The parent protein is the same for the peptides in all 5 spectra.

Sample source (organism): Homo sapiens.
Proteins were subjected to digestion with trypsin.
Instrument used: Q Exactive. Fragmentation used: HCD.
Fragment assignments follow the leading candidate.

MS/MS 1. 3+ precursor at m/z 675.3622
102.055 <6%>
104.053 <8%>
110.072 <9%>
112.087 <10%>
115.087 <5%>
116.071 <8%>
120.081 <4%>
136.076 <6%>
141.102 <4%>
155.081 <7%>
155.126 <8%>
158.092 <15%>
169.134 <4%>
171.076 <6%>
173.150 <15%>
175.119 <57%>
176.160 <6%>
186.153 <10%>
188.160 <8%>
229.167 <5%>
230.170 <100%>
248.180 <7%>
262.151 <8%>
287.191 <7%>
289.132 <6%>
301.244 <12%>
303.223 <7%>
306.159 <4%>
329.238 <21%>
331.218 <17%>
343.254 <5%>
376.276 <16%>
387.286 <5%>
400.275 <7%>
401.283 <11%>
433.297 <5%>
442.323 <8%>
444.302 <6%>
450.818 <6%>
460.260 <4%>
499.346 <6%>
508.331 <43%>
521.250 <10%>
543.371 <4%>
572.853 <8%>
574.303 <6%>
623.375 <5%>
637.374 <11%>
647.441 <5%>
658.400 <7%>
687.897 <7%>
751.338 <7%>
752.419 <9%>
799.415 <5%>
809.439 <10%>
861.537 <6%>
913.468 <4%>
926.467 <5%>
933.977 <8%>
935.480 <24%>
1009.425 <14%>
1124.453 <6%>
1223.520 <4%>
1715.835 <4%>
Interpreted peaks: y1 +R = 175.119, y2 +M = 306.159, y4 +NT = 521.250, y6 +TE = 751.338, y8 +EE = 1009.425, y9 +D = 1124.453, y10 +V = 1223.520, b1 +(tmt)-T = 331.218, b2 +L = 444.302, b3^2+ +K(tmt) = 401.283, b4^2+ +V = 450.818, b5^2+ +D = 508.331, b6^2+ +E = 572.853, b7^2+ +E = 637.374, b8^2+ +T = 687.897, b9^2+ +E = 752.419, b10^2+ +N = 809.439, y1-NH3 = 158.092, y2-NH3 = 289.132, a1 = 303.223, imm(E) = 102.055, imm(M) = 104.053, imm(R-NH3) = 112.087, cleaved tag = 230.170
Top hit: (tmt)-TLK(tmt)VDEETENTMR, almost certain

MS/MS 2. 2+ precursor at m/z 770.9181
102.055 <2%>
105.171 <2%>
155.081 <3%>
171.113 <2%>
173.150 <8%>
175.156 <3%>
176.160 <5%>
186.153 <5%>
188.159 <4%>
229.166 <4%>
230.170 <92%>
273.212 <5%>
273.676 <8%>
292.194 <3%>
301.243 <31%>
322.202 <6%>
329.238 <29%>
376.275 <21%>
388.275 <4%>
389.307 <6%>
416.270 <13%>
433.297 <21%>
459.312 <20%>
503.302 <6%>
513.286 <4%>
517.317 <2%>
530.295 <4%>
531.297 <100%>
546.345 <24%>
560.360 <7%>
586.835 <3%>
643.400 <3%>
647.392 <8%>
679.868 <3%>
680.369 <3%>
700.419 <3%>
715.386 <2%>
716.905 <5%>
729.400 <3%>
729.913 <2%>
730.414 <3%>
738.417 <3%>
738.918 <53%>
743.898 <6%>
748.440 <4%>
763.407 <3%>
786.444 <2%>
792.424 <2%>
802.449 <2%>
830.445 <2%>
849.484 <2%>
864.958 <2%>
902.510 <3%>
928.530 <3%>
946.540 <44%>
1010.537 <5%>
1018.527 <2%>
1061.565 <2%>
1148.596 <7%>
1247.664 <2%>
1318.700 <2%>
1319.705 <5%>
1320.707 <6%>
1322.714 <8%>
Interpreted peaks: y1 +K(tmt) = 376.275, y7 = 1010.537, b1 +(tmt)-V = 329.238, b2 +S = 416.270, b3 +D = 531.297, b5 +PT = 729.400, b6 +T = 830.445, b8 +ST = 1018.527, y2-CH4SO = 459.312, y3-CH4SO = 560.360, y4-CH4SO = 647.392, y5-CH4SO = 748.440, y6-CH4SO = 849.484, y7-CH4SO = 946.540, y8-CH4SO = 1061.565, y9-CH4SO = 1148.596, b3-H2O = 513.286, a1 = 301.243, a2 = 388.275, a3 = 503.302, a6 = 802.449, precursor-CH4SO^2+ = 738.918, cleaved tag = 230.170
Top hit: (tmt)-VSDPTTSTM(ox)K(tmt), almost certain

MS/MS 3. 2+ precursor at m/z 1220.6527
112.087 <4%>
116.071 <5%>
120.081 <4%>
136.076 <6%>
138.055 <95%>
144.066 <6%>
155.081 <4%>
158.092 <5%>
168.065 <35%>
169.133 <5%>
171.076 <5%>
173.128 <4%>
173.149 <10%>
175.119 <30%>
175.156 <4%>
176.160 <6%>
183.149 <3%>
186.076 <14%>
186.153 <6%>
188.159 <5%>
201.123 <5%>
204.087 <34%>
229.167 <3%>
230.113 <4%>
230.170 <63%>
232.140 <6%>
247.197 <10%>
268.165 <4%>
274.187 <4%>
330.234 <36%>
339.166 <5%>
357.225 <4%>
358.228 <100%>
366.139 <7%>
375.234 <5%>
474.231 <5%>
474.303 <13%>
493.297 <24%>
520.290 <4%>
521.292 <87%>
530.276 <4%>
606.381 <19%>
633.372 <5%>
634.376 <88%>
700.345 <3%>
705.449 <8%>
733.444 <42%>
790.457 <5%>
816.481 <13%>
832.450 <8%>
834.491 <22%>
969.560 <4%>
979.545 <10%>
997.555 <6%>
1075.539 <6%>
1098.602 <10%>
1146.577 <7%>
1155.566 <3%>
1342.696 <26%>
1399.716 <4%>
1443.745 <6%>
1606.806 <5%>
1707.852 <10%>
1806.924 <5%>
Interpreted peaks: y1 +R = 175.119, y2 +V = 274.187, y3 +T = 375.234, y4 +V = 474.303, y7 +TQE = 832.450, y10 +GGE = 1075.539, y11 +A = 1146.577, y13 +PV = 1342.696, y14 +T = 1443.745, y15 +Y = 1606.806, y16 +T = 1707.852, y17 +V = 1806.924, b1 +(tmt)-Q = 358.228, b2 +Y = 521.292, b3 +L = 634.376, b4 +V = 733.444, b5 +T = 834.491, b6 +Y = 997.555, b7 +T = 1098.602, y1-NH3 = 158.092, y3-H2O = 357.225, b5-H2O = 816.481, b6-H2O = 979.545, a1 = 330.234, a2 = 493.297, a3 = 606.381, a4 = 705.449, a6 = 969.560, int. VT-CO = 173.128, int. VT = 201.123, int. TQ = 230.113, int. PVA = 268.165, imm(R-NH3) = 112.087, imm(Y) = 136.076, cleaved tag = 230.170
Top hit: (tmt)-QYLVTYTPVAGGETQEVTVR, almost certain

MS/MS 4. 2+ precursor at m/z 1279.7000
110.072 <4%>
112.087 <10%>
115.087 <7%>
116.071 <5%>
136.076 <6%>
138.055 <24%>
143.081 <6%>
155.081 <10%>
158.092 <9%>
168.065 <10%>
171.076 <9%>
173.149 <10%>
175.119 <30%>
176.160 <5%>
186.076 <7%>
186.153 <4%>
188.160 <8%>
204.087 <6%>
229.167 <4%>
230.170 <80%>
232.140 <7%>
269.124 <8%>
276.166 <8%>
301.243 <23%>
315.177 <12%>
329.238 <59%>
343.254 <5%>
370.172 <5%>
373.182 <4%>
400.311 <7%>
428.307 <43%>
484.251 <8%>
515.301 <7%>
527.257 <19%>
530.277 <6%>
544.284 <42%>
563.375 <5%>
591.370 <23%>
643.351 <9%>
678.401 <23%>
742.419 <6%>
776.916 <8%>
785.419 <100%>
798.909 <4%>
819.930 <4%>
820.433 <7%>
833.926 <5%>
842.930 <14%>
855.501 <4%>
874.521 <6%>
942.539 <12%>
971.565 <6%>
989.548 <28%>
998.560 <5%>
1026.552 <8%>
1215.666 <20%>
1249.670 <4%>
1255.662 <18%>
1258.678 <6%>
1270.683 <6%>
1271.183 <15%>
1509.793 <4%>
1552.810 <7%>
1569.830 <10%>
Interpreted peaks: y1 +R = 175.119, y2 +T = 276.166, y5 +PGN = 544.284, y6 +V = 643.351, y7 +V = 742.419, y8 +I = 855.501, y9 +S = 942.539, y12 +PSE = 1255.662, y15 +GTR = 1569.830, y15^2+ = 785.419, y16^2+ +D = 842.930, b1 +(tmt)-V = 329.238, b2 +V = 428.307, b3 +Y = 591.370, b4 +S = 678.401, b6 +PV = 874.521, b7 +D = 989.548, y1-NH3 = 158.092, y3-NH3 = 373.182, y5-NH3 = 527.257, y15-NH3 = 1552.810, y16-H2O^2+ = 833.926, a1 = 301.243, a2 = 400.311, a3 = 563.375, precursor-H2O^2+ = 1270.683, precursor-NH3^2+ = 1271.183, int. PG = 155.081, int. PGN = 269.124, int. GTR = 315.177, int. PGNT = 370.172, imm(R-NH3) = 112.087, imm(Y) = 136.076, cleaved tag = 230.170
Top hit: (tmt)-VVYSPVDGTRPSESIVVPGNTR, highly likely

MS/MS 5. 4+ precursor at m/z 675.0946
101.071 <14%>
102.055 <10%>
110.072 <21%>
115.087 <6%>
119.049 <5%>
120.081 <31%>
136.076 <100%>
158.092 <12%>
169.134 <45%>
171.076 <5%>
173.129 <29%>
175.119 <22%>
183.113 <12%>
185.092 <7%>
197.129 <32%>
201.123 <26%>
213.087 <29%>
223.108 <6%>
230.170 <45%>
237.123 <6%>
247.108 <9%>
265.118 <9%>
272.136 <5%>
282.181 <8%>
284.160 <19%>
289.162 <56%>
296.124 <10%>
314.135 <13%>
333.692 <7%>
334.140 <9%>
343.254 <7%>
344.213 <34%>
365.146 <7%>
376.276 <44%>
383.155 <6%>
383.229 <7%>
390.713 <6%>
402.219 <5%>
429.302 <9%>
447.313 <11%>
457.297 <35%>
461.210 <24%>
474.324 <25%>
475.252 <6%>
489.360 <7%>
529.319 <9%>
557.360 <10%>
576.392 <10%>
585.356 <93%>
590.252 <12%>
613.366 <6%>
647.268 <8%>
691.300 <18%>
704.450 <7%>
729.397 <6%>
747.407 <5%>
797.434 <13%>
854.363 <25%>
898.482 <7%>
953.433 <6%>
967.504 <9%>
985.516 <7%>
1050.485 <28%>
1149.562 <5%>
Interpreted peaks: y1 +R = 175.119, y3 +GG = 289.162, y5 +GD = 461.210, y6 +E = 590.252, y7 +T = 691.300, y8 +Y = 854.363, y9 +V = 953.433, y10 +P = 1050.485, y11 +V = 1149.562, b1 +(tmt)-N = 344.213, b2 +L = 457.297, b3 +Q = 585.356, b5 +PD = 797.434, b6 +T = 898.482, b7 +S = 985.516, y1-NH3 = 158.092, y3-NH3 = 272.136, b7-H2O = 967.504, a2 = 429.302, a3 = 557.360, int. VP-CO = 169.134, int. TV-CO = 173.129, int. TV-H2O = 183.113, int. PD-CO = 185.092, int. VP = 197.129, int. TV = 201.123, int. PD = 213.087, int. YT-CO = 237.123, int. YT-H2O = 247.108, int. YT = 265.118, int. PDT-H2O = 296.124, int. PDT = 314.135, imm(Q) = 101.071, imm(E) = 102.055, imm(Y) = 136.076, cleaved tag = 230.170
Top hit: (tmt)-NLQPDTSYTVTVVPVYTEGDGGR, almost certain

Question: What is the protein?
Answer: Collagen alpha-1(XII) chain (COL12A1, Q99715).